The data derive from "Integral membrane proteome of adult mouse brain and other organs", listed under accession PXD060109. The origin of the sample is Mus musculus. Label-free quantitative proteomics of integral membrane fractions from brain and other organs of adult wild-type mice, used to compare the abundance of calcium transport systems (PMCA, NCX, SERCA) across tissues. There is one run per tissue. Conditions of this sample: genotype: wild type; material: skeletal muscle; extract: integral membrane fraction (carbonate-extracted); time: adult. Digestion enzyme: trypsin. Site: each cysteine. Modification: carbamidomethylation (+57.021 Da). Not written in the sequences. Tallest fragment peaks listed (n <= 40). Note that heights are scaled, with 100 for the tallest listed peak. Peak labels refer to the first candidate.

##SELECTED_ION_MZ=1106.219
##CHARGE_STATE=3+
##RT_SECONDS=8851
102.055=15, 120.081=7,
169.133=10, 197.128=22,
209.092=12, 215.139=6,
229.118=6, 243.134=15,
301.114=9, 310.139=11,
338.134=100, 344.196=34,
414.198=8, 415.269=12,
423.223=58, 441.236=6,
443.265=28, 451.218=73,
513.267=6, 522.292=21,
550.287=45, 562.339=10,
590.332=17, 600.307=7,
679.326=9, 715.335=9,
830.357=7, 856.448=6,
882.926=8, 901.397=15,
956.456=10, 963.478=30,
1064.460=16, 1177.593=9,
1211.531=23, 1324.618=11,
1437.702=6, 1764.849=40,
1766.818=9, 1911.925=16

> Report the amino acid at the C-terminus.
Lysine (K).

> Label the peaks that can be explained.
102.055 (Imm-E) | 120.081 (Imm-F) | 169.133 (PV-CO internal) | 197.128 (PV internal) | 209.092 (b2) | 215.139 (EL-CO internal) | 229.118 (VE internal) | 243.134 (EL internal) | 301.114 (EGN internal) | 310.139 (a3) | 338.134 (b3) | 344.196 (PVF internal) | 414.198 (EGNL internal) | 423.223 (a4) | 441.236 (PTEL internal) | 443.265 (PVFV internal) | 451.218 (b4) | 522.292 (a5) | 550.287 (b5) | 590.332 (PVFVF internal) | 600.307 (y5) | 679.326 (b6) | 715.335 (y6) | 830.357 (y7) | 882.926 (y15(2+)) | 901.397 (y8) | 956.456 (y16(2+)) | 963.478 (b9) | 1064.460 (y9) | 1177.593 (y20(2+)) | 1211.531 (y10) | 1324.618 (y11) | 1437.702 (y12) | 1764.849 (y15) | 1911.925 (y16)

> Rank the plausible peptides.
[Gln->pyro-Glu]-QPELVEGNLPVFVFPTELIFYADDQSTHK [firm]

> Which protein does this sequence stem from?
Motile sperm domain-containing protein 1 (Mospd1, Q8VEL0), residues 7 to 35.

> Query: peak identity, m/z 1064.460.
The ion y9 gives the peak at m/z 1064.460; it corresponds to the last 9 residues (YADDQSTHK), charge 1+.

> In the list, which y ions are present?
y5, y6, y7, y8, y9, y10, y11, y12, y15, y16 and y20.

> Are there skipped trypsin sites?
None present.